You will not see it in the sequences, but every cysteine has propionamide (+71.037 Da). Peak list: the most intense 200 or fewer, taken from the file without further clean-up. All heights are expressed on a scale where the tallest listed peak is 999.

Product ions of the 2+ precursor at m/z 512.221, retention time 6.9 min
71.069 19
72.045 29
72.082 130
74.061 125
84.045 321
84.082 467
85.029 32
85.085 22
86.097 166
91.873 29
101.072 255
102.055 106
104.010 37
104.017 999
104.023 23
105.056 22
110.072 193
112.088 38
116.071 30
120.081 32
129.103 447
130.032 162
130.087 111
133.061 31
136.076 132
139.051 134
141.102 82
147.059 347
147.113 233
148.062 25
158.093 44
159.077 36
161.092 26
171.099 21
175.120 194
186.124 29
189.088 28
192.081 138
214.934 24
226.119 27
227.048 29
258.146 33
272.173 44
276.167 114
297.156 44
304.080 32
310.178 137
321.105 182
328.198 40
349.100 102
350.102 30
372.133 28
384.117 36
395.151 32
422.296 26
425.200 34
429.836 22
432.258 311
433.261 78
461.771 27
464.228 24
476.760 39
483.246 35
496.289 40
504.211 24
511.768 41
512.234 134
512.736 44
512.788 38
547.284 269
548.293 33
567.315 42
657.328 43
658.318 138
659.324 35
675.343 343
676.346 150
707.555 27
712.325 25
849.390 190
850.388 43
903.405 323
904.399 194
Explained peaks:
a1	147.06
y6	675.34
immonium Q-NH3	84.05
y4	432.26
y5	547.28
immonium Q	101.07
y1	175.12
y7	849.39
a2	321.11
y6 M+1	676.35
y6-NH3	658.32
immonium V	72.08
immonium T	74.06
y2	276.17
b2	349.10
y4 M+1	433.26
y1-NH3	158.09
y6-H2O	657.33
y7 M+1	850.39
immonium R-NH3	112.09
y6-NH3 M+1	659.32
y7++	425.20
y5 M+1	548.29
int. GVT	258.15
b2 M+1	350.10
a1 M+1	148.06
Likeliest peptide: CCQDGVTR, 99%
Molecular formula: C38H66N14O15S2
Calculated mass: 1022.4273 Da
Matched intensity: 40%
Neutral mass: 1022.427 Da
Residues the ladder does not order: G5-V6

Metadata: Sample origin: Homo sapiens. The enzyme used for digestion was trypsin. Instrument used: Q Exactive HF. Fragmentation used: HCD.